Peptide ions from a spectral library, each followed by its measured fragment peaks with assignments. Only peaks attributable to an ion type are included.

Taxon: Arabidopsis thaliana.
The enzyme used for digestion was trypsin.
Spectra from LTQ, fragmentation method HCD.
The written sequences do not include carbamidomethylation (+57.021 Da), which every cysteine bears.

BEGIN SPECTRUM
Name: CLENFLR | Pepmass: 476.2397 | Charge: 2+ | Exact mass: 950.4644
102.055,9 Imm-E
120.081,34 Imm-F
133.043,25 a1
158.092,4 y1-NH3
175.119,27 y1
246.126,100 a2
271.177,4 y2-NH3
274.121,13 b2
288.202,7 y2
403.164,3 b3
435.272,9 y3
467.233,9 p-H2O++
467.729,5 p-NH3++
549.313,28 y4
660.345,11 y5-H2O
678.355,74 y5
791.441,17 y6
END SPECTRUM
Probability: 98%